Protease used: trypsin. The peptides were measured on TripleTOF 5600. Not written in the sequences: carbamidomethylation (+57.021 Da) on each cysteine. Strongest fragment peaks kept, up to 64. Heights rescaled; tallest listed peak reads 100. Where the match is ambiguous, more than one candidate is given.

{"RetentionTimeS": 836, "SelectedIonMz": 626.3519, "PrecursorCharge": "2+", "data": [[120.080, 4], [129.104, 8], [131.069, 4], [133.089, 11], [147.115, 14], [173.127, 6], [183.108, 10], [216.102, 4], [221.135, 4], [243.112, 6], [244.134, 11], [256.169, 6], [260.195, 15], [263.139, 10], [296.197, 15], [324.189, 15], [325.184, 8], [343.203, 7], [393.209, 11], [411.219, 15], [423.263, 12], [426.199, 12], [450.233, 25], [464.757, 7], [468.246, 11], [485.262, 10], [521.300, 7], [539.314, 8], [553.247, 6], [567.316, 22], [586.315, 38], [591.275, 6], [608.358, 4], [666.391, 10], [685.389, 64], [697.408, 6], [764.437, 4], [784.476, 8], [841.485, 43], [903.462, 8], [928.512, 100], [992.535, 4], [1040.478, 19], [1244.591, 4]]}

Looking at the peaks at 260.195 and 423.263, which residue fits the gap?
It works out to 163.068, which fits tyrosine (Y) (residue mass 163.063).

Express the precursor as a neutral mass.
1250.689 Da, obtained as 2 × (m/z − 1.00728).

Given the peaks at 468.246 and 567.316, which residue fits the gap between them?
Measured gap 99.070 versus residue mass 99.068: a match to valine (V).

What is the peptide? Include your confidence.
[Gln->pyro-Glu]-QVISGVVYYLK
Match probability: 99%

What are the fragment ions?
147.115 y1+, 260.195 y2+, 263.139 int(VY), 296.197 a3+, 324.189 b3+, 343.203 y5++, 393.209 b4-H2O+, 411.219 b4+, 423.263 y3+, 426.199 int(VYY), 450.233 b5-H2O+, 464.757 y8++, 468.246 b5+, 521.300 y9++, 539.314 a6+, 567.316 b6+, 586.315 y4+, 666.391 b7+, 685.389 y5+, 841.485 y7+, 928.512 y8+

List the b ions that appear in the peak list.
b3, b4, b5, b6 and b7.

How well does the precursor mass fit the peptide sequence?
m/z calculated: 626.3528. Resulting error: -1.5 ppm.

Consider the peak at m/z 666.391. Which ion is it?
Ion: b7+. m/z: 666.391. Corresponds to the first 7 residues (QVISGVV), charge 1+.

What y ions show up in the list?
y1, y2, y3, y4, y5, y7, y8 and y9.